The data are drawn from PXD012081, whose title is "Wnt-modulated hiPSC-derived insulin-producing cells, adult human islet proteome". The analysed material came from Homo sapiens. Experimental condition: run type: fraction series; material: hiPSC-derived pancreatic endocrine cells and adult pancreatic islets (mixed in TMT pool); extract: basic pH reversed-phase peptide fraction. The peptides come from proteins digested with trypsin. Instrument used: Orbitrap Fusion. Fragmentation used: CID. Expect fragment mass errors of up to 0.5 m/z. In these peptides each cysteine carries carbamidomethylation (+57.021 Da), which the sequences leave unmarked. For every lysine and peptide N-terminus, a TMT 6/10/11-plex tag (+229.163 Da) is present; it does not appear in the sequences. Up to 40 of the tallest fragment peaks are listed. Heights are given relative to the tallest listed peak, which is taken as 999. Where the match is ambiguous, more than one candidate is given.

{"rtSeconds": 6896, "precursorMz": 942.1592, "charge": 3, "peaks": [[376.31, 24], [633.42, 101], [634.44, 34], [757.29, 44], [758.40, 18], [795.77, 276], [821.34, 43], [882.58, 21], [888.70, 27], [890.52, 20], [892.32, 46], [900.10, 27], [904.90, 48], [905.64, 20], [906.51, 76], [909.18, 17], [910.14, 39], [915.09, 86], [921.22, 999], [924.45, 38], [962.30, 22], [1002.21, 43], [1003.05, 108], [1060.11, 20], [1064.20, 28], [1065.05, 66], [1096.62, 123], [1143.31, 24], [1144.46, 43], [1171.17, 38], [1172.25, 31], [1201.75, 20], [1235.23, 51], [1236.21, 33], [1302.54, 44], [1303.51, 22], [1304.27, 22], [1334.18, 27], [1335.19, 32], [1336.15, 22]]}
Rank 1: EAM[Oxidation]EDGEIDGNKVTLDWAK
Chance of being right: 0.90
Mods: oxidation on M3
Monoisotopic mass: 2823.4569 Da
Error: -0.4 ppm
Matched intensity: 26%
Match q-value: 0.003
Protein match: Nucleolin (NCL, P19338)
Location: 628-646
Protein's organism: Homo sapiens
Precursor neutral mass: 2823.456 Da
Stretches of unproven order: E1-D5, G6-D9, G10-K12, V13-D16, W17-A18
Annotated peaks: y10++ (795.77), b16++ (1096.62), y14++ (1003.05), y3 (633.42), b5 (821.34), y3 isotope (634.44), y1 (376.31), b12++ (882.58)